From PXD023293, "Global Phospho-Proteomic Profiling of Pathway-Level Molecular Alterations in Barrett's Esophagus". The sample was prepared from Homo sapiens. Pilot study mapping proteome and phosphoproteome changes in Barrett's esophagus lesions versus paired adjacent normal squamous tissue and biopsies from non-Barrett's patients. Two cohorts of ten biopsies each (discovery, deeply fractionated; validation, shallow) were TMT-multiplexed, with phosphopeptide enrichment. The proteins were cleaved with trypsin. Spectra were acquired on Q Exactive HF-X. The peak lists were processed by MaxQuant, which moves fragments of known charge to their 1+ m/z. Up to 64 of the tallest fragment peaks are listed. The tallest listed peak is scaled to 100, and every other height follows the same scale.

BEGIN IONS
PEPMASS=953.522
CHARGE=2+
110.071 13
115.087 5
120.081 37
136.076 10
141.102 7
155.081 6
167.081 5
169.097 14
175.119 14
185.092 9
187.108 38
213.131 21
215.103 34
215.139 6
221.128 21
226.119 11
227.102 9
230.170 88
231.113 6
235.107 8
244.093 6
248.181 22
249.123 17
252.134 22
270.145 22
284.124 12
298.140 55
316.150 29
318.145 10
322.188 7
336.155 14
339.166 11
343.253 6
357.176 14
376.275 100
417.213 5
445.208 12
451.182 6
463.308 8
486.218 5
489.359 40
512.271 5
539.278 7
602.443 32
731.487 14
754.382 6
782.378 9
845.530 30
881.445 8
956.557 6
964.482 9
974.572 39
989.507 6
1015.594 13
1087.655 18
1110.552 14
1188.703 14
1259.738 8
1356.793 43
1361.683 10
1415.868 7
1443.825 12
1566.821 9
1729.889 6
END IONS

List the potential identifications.
DVTFSPATIENELIK[TMT6plex], probability 99%

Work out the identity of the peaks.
{"imm F": 120.081, "int PA-CO": 141.102, "int SP-H2O": 167.081, "int PA": 169.097, "int SP": 185.092, "a2": 187.108, "b2": 215.103, "int TI": 215.139, "int TF-CO": 221.128, "intact tag": 230.170, "int TF-H2O": 231.113, "int FS": 235.107, "int EN": 244.093, "int TF": 249.123, "int PAT-H2O": 252.134, "int PAT": 270.145, "b3-H2O": 298.140, "b3": 316.150, "int TFS-H2O": 318.145, "int TFS": 336.155, "int IEN-H2O": 339.166, "int IEN": 357.176, "y1": 376.275, "b4-H2O": 445.208, "int IENE": 486.218, "y2": 489.359, "int PATIE": 512.271, "y3": 602.443, "y4": 731.487, "y5": 845.530, "y6-H2O": 956.557, "y6": 974.572, "y7": 1087.655, "y8": 1188.703, "y9": 1259.738, "y10": 1356.793, "y11": 1443.825}

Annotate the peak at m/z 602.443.
m/z 602.443 corresponds to y3, i.e. the last 3 residues (LIK), charge 1+.

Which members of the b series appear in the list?
b2 and b3.

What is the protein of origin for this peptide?
Mesencephalic astrocyte-derived neurotrophic factor (MANF, P55145), residues 48 to 62.